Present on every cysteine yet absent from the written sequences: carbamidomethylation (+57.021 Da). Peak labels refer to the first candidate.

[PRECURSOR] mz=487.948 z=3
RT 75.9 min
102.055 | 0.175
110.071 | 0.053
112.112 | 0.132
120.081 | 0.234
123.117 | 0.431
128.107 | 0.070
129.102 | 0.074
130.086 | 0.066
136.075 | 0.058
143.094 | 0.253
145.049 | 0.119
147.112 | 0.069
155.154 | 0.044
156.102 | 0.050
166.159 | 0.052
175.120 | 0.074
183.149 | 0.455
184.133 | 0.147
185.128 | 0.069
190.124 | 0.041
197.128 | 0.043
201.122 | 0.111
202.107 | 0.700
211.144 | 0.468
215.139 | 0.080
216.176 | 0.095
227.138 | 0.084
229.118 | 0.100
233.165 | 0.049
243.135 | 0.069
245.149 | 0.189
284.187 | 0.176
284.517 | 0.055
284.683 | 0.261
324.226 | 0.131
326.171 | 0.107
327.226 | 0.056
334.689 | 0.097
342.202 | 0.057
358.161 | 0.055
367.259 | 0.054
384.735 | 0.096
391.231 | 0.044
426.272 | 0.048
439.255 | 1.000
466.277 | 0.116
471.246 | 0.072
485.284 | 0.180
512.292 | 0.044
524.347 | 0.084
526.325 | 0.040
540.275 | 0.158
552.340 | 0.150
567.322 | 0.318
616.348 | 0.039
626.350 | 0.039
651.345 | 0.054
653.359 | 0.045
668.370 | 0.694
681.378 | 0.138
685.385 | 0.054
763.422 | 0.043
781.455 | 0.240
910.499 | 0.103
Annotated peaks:
- y1, 147.112
- y3, 466.277
- y4, 567.322
- y5, 668.370
- y5^2, 334.689
- y6, 781.455
- y6^2, 391.231
- y7, 910.499
- y8^2, 512.292
- y10^2, 626.350
- b2, 211.144
- b3, 324.226
- b4, 439.255
- b5, 552.340
- b6, 681.378
- y1-H2O, 129.102
- y1-NH3, 130.086
- y5-NH3, 651.345
- y11-NH3^2, 653.359
- a1, 112.112
- a2, 183.149
- a5, 524.347
- int AL, 185.128
- int IT-H2O, 197.128
- int LD-CO, 201.122
- int IT, 215.139
- int LD, 229.118
- int IE, 243.135
- int LDI, 342.202
- int DIE, 358.161
- int LDIE, 471.246
- imm E, 102.055
- imm Y, 136.075
Proposed peptides:
1. [Delta:H(2)C(2)]-LALDIEITTYRK 90%
Modified residues: an acetaldehyde adduct on the N-terminus
Theoretical neutral mass: 1460.8239 Da
Explained intensity: 57%
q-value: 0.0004
Taxon: Mus musculus
Neutral mass: 1460.822 Da
Residues the ladder does not order: L1-A2, Y10-R11

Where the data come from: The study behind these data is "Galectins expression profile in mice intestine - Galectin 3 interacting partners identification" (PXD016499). Organism(s): Mus musculus. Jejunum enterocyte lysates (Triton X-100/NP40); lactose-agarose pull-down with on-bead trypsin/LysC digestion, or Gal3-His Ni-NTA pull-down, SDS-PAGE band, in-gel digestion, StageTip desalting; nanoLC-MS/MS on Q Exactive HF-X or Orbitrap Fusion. Sample details: strain: C57BL/6; material: jejunum enterocytes. Protease used: trypsin. Fragment ions were generated by HCD.